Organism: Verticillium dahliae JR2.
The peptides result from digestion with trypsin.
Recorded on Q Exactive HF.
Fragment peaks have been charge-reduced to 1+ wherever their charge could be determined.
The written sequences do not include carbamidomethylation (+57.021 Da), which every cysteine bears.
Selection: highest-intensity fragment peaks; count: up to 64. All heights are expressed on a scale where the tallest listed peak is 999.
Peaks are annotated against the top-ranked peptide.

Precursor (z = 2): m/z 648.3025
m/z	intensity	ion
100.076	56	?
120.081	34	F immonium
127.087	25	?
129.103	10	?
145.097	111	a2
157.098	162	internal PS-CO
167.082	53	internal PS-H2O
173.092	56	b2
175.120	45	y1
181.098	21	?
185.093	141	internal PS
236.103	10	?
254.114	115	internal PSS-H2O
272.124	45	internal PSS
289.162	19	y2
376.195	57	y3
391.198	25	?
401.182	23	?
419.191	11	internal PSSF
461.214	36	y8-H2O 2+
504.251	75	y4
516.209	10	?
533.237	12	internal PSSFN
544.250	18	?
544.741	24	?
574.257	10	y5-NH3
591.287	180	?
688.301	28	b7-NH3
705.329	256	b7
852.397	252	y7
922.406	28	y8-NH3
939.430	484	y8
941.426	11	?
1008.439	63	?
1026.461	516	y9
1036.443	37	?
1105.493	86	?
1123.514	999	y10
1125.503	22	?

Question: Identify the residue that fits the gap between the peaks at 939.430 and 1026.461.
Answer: The gap equals 87.031 and corresponds to serine (S), which has a residue mass of 87.032.

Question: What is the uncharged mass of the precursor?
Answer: 1294.590 Da, obtained as 2 × (m/z − 1.00728).

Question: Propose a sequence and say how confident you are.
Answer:
#1 ATPSSFNSQSNR (firm)

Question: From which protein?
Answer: Nitroreductase domain-containing protein (BJF96_g9253, A0A2J8DG38), residues 44 to 55.